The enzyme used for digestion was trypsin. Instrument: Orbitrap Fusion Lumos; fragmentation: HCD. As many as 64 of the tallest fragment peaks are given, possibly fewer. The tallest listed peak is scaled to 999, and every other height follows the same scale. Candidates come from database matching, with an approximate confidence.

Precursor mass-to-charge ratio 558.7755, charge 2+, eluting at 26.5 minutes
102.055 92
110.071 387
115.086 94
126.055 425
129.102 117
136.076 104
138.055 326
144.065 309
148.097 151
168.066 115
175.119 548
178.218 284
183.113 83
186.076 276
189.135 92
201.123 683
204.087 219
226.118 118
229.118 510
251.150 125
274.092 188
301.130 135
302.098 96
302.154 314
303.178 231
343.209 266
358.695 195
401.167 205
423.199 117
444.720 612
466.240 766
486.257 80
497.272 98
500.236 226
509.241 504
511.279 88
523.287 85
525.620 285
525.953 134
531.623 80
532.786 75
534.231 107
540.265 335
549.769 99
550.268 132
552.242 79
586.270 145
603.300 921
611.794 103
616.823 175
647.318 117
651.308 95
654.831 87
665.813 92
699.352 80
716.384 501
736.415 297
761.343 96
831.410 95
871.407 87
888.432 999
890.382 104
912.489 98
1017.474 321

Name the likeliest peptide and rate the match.
VEGDIHYQR
Match confidence: confident, 99%
Other possibilities: none

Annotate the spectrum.
888.43: y7, 603.30: y4, 466.24: y3, 201.12: a2, 444.72: y7 2+, 175.12: y1, 229.12: b2, 509.24: y8 2+, 716.38: y5, 110.07: imm. H, 1017.47: y8, 302.15: y4 2+, 303.18: y2, 500.24: y8-H2O 2+, 401.17: b4, 358.70: y5 2+, 586.27: y4-NH3, 301.13: internal-HY, 550.27: precursor-H2O 2+ isotope, 251.15: internal-IH, 423.20: internal-GDIH, 136.08: imm. Y, 549.77: precursor-H2O 2+, 302.10: internal-EGD, 651.31: b6, 831.41: y6, 102.06: imm. E, 871.41: y7-NH3, 699.35: y5-NH3

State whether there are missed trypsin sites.
Zero missed sites.

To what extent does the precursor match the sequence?
Using the theoretical m/z of 558.7753, one obtains an error of +0.4 ppm.

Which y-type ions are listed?
y1, y2, y3, y4, y5, y6, y7 and y8.

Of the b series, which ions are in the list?
b2, b4 and b6.